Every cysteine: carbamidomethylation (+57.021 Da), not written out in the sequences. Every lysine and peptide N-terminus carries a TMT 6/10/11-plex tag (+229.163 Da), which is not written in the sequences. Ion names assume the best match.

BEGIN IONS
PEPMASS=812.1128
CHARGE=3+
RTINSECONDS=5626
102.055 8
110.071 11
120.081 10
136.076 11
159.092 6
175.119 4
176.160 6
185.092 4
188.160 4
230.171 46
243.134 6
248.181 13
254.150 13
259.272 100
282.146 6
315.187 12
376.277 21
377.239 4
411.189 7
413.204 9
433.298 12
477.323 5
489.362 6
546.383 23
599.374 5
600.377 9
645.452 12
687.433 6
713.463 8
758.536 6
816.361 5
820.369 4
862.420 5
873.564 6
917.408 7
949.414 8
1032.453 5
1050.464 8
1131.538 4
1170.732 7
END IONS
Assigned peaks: y2 +KI at 489.36; y3 +G at 546.38; y4 +V at 645.45; y5 +L at 758.54; y6 +D at 873.56; y9 +PSL at 1170.73; b5 at 820.37; b6 +E at 949.41; b7 +T at 1050.46; b7-H2O at 1032.45; internal PSLD at 413.20; immonium E at 102.06; immonium W at 159.09; tag ion at 230.17
Proposed sequence: W[+31.9898]EEGGETLTPSLDLVGKI, probability 85%; none of these, probability 15%
Modifications: dioxidation on W1
Precursor error: +5.0 ppm
Share of listed intensity explained: 34%
Bond coverage: 9 of 17
Source protein: Alkyl hydroperoxide reductase C (ahpC, P80239)
Protein positions: 170-187
Organism: Bacillus subtilis
Residues whose order the peaks leave open: W1-G5, L8-T9, P10-L12, K17-I18

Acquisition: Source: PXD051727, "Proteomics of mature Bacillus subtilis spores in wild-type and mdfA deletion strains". Sample origin: Bacillus subtilis PY79. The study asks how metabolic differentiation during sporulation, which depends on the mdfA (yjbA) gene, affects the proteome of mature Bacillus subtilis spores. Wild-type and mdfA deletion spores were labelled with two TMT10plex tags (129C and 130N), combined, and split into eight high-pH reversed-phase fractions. Digestion of the proteins employed trypsin. For these measurements the instrument was Orbitrap Fusion.